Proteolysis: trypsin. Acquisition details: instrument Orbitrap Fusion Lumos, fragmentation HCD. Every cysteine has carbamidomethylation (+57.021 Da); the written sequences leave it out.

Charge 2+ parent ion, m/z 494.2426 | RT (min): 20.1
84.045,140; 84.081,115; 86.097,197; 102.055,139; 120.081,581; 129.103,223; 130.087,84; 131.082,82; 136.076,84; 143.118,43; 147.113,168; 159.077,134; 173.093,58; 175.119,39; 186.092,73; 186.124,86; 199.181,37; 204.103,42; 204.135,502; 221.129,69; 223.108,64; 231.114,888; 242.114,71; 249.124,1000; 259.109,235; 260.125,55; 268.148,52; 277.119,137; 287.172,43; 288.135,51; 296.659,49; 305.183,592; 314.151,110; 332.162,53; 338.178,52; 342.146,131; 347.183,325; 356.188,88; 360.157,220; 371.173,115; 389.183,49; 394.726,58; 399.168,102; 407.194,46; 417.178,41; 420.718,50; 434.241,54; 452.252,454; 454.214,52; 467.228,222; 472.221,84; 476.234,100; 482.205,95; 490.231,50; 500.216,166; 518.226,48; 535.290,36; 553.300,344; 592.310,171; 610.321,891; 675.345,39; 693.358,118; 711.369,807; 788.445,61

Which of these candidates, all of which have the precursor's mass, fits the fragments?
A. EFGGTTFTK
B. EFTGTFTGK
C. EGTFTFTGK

Selected: B, EFTGTFTGK. Matched b and y ion counts: 4 for A, 9 for B and 5 for C.

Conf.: secure
Peak identities: 84.05 is immonium E-H2O; 84.08 is immonium K-NH3; 102.06 is a1; 120.08 is immonium F; 129.10 is y1-H2O; 130.09 is y1-NH3; 131.08 is internal TG-CO; 147.11 is y1; 159.08 is internal TG; 186.12 is y2-H2O; 204.14 is y2; 242.11 is internal TGT-H2O; 249.12 is a2; 259.11 is b2-H2O; 260.13 is internal TGT; 268.15 is y5-H2O++; 277.12 is b2; 287.17 is y3-H2O; 296.66 is y6-H2O++; 305.18 is y3; 347.18 is y7-H2O++; 356.19 is y7++; 360.16 is b3-H2O; 407.19 is internal FTGT; 417.18 is b4-H2O; 420.72 is y8-H2O++; 434.24 is y4-H2O; 452.25 is y4; 518.23 is b5-H2O; 535.29 is y5-H2O; 553.30 is y5; 592.31 is y6-H2O; 610.32 is y6; 693.36 is y7-H2O; 711.37 is y7